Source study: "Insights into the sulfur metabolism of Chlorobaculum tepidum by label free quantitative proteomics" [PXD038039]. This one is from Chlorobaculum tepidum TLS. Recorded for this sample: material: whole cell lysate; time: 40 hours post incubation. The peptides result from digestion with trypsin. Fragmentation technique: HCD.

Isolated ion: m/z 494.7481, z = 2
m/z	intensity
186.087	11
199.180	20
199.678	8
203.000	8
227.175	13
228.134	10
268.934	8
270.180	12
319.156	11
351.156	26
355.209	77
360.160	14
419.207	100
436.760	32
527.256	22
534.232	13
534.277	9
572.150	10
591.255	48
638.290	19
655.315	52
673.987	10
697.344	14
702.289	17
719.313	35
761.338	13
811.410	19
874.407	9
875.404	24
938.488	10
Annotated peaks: 419.21 is y3 +PM(+15.99)R, 534.23 is y4 +D, 591.26 is y5 +G, 719.31 is y6 +Q, 360.16 is y6++, 875.40 is y8 +GV, 270.18 is b3 +LGV, 355.21 is y3-CH4SO, 527.26 is y5-CH4SO, 655.32 is y6-CH4SO, 702.29 is y6-NH3, 351.16 is y6-H2O++, 811.41 is y8-CH4SO, 186.09 is int QG, 228.13 is int VQ
Putative peptide: LGVQGDPM(+15.99)R
Probability: 0.99
Cleavages seen: 5 of 8
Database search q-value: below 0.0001
Source protein: magnesium chelatase (bchH-3, H2VFJ9)
Taxon: Chlorobaculum tepidum
Measured neutral mass: 987.482 Da
Residues whose order the peaks leave open: G2-V3, P7-R9